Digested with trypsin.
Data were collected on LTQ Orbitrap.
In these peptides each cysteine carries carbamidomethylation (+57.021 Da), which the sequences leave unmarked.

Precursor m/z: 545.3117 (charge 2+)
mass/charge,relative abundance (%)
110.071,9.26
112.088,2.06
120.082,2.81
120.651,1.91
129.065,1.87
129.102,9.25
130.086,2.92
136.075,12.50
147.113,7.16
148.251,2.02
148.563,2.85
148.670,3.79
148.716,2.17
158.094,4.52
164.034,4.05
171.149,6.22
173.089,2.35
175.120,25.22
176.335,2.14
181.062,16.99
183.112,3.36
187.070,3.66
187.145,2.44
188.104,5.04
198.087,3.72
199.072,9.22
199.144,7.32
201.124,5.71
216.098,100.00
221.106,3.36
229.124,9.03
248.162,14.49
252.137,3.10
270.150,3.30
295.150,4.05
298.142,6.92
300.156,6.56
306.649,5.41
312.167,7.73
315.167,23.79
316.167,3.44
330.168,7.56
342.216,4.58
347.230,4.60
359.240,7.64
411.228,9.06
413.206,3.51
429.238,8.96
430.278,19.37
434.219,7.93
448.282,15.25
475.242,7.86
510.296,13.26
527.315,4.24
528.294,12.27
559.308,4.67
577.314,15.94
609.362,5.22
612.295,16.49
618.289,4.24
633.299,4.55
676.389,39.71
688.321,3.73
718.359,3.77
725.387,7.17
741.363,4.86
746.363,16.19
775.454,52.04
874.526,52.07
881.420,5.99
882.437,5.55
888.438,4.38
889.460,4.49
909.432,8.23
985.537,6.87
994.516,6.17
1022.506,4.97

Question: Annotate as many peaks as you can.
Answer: y1 +K 147.113; y2 +T 248.162; y3 +V 347.230; y4 +T 448.282; y5 +E 577.314; y6 +V 676.389; y7 +V 775.454; y8 +V 874.526; b2 +SQ 216.098; b3 +V 315.167; y1-H2O 129.102; y1-NH3 130.086; y5-H2O 559.308; b2-H2O 198.087; b2-NH3 199.072; b3-NH3 298.142; b7-H2O 725.387; a2 188.104; VV-CO internal 171.149; TV-H2O internal 183.112; VV internal 199.144; TV internal 201.124; VET internal 330.168; VVET internal 429.238

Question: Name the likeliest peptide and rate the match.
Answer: SQVVVETVTK 0.99
Likely co-fragmented peptide: RNYPSQYLHYHR/3 at m/z 545.27, with y1 175.120; b3 434.219; y3 475.242; b6 746.363; b8 1022.506